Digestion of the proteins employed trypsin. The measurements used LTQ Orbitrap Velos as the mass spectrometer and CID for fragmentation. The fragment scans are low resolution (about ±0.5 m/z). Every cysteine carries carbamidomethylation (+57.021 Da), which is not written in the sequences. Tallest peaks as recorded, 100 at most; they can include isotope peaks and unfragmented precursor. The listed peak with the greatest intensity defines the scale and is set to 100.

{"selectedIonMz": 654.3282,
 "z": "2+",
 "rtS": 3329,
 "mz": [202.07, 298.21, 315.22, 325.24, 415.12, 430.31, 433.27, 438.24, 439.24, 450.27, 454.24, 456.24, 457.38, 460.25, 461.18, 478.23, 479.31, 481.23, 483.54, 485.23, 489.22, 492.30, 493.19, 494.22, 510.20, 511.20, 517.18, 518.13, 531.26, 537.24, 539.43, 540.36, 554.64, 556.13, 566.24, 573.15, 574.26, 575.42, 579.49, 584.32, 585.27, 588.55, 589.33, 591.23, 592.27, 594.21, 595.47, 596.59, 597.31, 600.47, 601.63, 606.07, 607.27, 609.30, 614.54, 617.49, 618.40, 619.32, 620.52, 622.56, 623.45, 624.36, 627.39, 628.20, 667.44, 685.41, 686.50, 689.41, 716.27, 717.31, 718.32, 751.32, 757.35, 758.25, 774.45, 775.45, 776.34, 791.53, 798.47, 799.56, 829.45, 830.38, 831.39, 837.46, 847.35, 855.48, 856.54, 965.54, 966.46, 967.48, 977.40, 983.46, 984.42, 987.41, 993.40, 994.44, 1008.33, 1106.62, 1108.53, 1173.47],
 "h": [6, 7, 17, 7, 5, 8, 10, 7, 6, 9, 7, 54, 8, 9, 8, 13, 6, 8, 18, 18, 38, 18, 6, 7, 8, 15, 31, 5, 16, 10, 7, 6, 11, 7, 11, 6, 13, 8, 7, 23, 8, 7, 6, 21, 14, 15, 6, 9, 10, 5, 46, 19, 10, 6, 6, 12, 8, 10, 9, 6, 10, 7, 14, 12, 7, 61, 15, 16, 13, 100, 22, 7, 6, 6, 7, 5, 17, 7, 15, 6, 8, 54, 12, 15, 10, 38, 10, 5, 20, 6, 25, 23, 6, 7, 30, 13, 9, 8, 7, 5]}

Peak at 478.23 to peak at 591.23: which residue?
The spacing of 113.00 matches leucine or isoleucine (L/I), whose residue mass is 113.08.

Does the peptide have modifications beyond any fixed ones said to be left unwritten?
Yes, specifically a heavy SILAC label on R12.

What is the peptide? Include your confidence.
  SNLYIAESTSGR(+10) (secure)

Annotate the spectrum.
202.07  b2
298.21  b3-NH3
430.31  y4
450.27  a4
460.25  b4-H2O
478.23  b4
517.18  y5
518.13  y5 M+1
573.15  b5-H2O
574.26  b5-NH3
591.23  b5
717.31  y7
718.32  y7 M+1
830.38  y8
831.39  y8 M+1
993.40  y9
994.44  y9 M+1
1106.62  y10